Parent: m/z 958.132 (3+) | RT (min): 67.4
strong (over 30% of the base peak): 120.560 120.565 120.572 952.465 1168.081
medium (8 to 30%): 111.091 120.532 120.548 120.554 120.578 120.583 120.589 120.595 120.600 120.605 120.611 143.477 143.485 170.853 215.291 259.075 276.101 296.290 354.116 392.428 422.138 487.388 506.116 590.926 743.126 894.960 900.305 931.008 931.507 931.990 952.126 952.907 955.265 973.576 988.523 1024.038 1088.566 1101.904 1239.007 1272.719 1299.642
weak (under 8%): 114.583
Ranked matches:
1. QM(ox)YVC(cam)QADP(ox)INTFAEVLISDLREK, probability 35%
Peak assignments:
259.08 b2-NH3
276.10 b2
422.14 b3-NH3
931.01 y16 2+
931.51 y16 2+ isotope
952.13 prec-H2O 3+
952.47 prec-NH3 3+
973.58 y8
988.52 y17 2+
1024.04 y18 2+
1168.08 y20 2+
1272.72 y11

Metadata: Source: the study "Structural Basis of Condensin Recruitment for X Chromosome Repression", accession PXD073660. In terms of species, the sample is from Caenorhabditis elegans. Sample conditions: treatment: BS3 cross-linking; dose: 0.5 mM BS3; extract: in-gel trypsin digest of cross-linked bands. The proteins had been digested by trypsin. The mass spectrometer was Orbitrap Ascend.